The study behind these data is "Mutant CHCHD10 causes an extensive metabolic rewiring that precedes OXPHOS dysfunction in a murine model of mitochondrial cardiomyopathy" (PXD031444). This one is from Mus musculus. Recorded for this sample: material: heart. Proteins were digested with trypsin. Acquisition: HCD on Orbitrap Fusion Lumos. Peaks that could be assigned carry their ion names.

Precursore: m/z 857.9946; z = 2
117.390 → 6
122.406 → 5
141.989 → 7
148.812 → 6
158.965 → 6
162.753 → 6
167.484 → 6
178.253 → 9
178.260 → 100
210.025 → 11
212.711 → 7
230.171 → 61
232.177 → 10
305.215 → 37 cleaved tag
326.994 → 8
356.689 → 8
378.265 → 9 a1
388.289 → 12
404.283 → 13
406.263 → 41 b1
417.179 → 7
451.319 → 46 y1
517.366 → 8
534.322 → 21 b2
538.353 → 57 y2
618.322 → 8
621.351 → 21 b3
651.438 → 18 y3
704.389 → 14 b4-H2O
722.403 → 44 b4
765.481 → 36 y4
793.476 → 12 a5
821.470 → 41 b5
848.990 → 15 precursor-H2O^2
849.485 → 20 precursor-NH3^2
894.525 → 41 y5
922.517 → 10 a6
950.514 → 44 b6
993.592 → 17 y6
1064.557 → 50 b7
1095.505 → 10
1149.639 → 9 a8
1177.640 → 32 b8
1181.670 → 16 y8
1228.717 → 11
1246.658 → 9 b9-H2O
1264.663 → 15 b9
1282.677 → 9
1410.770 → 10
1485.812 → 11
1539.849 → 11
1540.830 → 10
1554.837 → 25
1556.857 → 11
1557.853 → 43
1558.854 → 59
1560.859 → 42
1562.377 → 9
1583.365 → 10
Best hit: (+304.21)-TQSTVENLSK(+304.21)
Reliability: high
Mods: a TMTpro tag on the N-terminus and a TMTpro tag on K10
Molecular formula: C61[13C]14H129N15[15N]4O25
Theoretical neutral mass: 1713.9758 Da
Mass error: -0.7 ppm
Explained intensity: 54%
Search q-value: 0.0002
Precursor neutral mass: 1713.975 Da
Order not shown by the fragments: none